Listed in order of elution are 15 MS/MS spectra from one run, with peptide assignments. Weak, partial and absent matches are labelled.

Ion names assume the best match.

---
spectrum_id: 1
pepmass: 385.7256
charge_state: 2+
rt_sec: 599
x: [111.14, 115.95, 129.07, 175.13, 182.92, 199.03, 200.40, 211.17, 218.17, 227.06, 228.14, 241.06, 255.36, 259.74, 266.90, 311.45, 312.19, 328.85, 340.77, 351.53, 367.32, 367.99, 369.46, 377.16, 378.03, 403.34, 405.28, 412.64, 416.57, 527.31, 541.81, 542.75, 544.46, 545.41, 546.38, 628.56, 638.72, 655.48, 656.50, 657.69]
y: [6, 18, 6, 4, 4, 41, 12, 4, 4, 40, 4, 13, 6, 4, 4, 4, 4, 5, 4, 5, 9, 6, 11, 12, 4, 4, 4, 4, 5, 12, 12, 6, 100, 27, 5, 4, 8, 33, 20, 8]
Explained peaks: 115.95 [y1], 227.06 [b2], 377.16 [precursor-H2O 2+], 412.64 [b4], 527.31 [y5-NH3], 544.46 [y5], 545.41 [y5 isotope], 655.48 [b6]
ID: LIKGENP, 85%
Mods: none; Chemical formula: C34H59N9O11; Bond coverage: 3 of 6

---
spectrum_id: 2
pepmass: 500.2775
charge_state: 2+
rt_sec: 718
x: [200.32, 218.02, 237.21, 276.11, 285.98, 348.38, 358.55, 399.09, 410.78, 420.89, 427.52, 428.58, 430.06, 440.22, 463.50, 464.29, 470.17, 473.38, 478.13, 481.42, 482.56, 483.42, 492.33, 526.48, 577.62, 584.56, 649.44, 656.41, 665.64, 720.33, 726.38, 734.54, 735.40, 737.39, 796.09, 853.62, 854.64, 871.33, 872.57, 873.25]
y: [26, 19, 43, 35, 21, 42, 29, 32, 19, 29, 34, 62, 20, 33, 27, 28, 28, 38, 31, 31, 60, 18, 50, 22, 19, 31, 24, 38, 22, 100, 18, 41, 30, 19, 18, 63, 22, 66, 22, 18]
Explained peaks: -
ID: unknown

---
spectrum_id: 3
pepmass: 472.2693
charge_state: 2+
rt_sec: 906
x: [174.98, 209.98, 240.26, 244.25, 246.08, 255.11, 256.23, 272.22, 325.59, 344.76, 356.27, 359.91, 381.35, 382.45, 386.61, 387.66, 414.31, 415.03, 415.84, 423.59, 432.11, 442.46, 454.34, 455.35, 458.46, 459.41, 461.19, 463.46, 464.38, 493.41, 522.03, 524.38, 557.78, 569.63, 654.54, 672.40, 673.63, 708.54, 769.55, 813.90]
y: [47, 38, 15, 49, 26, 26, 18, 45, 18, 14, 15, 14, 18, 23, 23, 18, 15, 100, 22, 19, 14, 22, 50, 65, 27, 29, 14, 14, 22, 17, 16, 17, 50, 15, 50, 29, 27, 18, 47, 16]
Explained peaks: -
ID: unknown

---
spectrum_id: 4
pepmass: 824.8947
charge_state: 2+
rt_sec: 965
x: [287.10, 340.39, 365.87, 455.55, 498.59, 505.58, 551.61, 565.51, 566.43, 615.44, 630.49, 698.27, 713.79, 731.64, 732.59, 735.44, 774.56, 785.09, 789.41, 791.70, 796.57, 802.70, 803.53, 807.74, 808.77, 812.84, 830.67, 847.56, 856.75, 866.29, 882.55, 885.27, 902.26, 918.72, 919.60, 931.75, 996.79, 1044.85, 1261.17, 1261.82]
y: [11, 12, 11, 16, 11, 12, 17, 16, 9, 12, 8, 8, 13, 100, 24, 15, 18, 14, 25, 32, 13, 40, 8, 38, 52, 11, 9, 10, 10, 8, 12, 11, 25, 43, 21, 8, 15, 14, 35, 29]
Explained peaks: 505.58 [y5], 731.64 [y7], 732.59 [y7 isotope], 802.70 [y8], 803.53 [y8 isotope], 830.67 [b8-NH3], 847.56 [b8], 918.72 [b9], 919.60 [b9 isotope], 1044.85 [y10]
ID: SSTLSENQAPETGTAR, 65%

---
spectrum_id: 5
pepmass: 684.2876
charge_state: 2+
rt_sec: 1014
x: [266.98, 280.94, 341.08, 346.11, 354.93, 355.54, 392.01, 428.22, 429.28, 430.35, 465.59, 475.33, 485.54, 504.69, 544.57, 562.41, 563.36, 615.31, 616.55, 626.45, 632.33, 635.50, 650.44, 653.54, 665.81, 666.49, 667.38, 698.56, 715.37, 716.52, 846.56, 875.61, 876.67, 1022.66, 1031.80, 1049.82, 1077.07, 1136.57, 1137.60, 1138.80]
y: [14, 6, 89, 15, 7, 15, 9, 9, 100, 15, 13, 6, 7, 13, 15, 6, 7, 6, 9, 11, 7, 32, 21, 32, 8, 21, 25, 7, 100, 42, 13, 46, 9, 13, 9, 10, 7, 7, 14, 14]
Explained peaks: 346.11 [b3], 465.59 [a4], 475.33 [b4-H2O], 504.69 [y5], 635.50 [b5-H2O], 653.54 [b5], 698.56 [y7-NH3], 715.37 [y7], 716.52 [y7 isotope], 846.56 [b7-H2O], 875.61 [y8], 876.67 [y8 isotope], 1022.66 [y9], 1049.82 [b9], 1136.57 [b10], 1137.60 [y10]
ID: TEDFC(+57.02)PNNASGR, 98%
Mods: carbamidomethylation on C5; Chemical formula: C54H82N18O22S; Bond coverage: 7 of 11

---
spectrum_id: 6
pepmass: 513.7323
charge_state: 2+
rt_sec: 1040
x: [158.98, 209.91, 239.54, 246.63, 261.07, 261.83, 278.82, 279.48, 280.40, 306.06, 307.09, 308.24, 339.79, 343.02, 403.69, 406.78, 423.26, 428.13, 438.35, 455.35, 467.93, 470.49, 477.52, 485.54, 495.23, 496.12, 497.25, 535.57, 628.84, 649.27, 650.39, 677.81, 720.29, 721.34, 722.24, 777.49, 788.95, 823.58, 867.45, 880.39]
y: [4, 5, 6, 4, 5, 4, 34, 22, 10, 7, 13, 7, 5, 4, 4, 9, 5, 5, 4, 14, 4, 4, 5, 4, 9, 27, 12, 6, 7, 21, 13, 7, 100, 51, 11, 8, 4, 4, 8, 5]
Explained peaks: -
ID: not identified

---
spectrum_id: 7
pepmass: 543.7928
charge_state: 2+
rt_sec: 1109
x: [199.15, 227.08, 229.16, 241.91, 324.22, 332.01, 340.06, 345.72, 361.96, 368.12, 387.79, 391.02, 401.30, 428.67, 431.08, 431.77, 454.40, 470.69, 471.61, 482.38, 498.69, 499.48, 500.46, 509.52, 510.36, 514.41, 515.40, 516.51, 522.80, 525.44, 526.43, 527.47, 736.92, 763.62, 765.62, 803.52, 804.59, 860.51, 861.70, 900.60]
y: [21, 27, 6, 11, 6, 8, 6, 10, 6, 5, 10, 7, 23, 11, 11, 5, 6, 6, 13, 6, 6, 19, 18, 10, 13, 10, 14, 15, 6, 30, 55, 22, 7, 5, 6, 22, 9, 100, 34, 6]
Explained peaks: 199.15 [a2], 227.08 [b2], 431.08 [y8 2+], 454.40 [a5], 482.38 [b5], 765.62 [b8-H2O], 803.52 [y7], 804.59 [y7 isotope], 860.51 [y8], 861.70 [y8 isotope]
ID: IIGPTTAEER, 30%

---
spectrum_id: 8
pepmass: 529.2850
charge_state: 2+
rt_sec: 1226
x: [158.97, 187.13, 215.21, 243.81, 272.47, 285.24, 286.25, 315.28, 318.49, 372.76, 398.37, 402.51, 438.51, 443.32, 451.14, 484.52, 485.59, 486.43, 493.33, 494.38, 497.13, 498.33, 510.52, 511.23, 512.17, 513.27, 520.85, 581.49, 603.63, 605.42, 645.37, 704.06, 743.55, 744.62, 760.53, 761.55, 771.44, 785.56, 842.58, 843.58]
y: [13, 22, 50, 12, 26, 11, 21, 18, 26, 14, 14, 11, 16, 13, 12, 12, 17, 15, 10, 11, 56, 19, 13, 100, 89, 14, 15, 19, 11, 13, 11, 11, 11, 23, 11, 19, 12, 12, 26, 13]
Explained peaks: -
ID: unknown

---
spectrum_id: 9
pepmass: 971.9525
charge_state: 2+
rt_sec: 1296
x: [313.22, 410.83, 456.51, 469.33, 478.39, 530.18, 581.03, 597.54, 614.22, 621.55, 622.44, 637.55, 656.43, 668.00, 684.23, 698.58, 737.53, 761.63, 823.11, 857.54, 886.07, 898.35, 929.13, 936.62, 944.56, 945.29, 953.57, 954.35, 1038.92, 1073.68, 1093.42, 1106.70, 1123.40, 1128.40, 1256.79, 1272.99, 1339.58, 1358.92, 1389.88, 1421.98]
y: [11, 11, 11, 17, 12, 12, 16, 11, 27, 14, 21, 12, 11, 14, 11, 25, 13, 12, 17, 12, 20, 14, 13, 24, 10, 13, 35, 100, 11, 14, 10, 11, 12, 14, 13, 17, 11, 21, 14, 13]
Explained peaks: -
ID: none found

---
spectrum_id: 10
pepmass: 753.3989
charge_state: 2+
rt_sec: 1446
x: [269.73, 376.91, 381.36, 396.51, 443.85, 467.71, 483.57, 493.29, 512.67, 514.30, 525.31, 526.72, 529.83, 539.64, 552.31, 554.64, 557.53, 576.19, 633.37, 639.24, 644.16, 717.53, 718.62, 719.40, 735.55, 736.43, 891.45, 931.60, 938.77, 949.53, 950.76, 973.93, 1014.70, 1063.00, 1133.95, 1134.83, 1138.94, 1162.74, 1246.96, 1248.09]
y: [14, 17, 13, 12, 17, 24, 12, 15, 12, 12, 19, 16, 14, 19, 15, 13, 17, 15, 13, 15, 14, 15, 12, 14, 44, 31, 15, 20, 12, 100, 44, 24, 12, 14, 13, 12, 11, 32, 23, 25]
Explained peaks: -
ID: none found

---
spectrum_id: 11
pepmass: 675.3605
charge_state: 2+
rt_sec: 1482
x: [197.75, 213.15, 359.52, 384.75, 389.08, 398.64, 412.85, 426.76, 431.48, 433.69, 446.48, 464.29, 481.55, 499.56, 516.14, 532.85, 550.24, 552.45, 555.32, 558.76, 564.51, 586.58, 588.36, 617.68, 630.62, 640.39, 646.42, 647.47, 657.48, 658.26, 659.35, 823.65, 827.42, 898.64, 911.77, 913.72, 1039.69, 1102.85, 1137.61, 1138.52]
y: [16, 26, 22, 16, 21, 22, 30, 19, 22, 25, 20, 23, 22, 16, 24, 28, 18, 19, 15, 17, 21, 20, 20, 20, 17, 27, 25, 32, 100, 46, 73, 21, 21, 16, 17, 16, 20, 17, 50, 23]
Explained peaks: -
ID: unidentified

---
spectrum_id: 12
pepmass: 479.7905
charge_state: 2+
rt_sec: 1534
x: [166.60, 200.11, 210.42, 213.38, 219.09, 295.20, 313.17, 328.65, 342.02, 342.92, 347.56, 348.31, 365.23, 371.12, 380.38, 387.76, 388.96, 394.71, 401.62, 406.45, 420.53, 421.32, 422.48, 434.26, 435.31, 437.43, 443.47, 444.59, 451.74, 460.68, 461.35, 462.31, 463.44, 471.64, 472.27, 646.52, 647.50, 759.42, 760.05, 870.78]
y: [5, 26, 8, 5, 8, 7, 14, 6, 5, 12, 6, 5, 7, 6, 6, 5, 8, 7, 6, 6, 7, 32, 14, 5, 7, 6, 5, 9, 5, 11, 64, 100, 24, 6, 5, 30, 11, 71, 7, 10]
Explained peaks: 200.11 [b2], 295.20 [b3-H2O], 313.17 [b3], 380.38 [y6 2+], 444.59 [y7 2+], 646.52 [y5], 647.50 [y5 isotope], 759.42 [y6]
ID: AQIWTLVK, 75%

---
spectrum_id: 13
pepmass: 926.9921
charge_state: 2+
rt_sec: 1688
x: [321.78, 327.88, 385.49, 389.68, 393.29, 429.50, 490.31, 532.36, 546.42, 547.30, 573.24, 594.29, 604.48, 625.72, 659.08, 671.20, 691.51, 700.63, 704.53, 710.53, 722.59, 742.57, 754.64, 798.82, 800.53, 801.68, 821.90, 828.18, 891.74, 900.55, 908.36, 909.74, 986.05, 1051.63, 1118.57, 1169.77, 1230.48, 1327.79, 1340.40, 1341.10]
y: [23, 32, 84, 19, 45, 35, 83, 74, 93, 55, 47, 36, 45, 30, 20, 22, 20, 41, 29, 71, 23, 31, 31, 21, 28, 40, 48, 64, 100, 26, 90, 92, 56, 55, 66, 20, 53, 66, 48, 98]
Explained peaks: -
ID: unassigned

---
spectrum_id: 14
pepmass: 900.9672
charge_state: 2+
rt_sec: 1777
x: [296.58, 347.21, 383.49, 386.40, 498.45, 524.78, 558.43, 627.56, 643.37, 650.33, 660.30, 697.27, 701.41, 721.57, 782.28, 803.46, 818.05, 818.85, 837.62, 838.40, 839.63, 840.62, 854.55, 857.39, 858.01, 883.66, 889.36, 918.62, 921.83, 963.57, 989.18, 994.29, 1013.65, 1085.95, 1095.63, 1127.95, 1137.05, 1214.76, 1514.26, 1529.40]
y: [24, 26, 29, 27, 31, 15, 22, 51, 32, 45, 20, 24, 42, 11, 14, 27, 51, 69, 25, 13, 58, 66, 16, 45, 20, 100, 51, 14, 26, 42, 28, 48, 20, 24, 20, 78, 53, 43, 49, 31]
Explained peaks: -
ID: none found

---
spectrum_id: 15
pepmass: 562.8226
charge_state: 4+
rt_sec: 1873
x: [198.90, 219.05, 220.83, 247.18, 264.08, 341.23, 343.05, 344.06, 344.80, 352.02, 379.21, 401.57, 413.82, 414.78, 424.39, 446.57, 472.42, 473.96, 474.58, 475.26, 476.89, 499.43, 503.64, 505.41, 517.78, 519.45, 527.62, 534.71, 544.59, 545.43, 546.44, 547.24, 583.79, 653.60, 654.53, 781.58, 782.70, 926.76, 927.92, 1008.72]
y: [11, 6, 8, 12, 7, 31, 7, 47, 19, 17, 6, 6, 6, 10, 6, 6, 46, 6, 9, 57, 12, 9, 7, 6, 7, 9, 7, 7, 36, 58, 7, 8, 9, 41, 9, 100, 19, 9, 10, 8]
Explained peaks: -
ID: unidentified

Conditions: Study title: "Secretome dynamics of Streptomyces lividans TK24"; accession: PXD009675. Biological source: Streptomyces lividans TK24. Sample details: strain: TK24; material: culture supernatant (secretome); medium: minimal medium; time: late-log exponential phase; method: in-solution digestion. The enzyme used for digestion was trypsin. Peptide fragmentation: CID. MS2 resolution: low (0.5 m/z tolerance).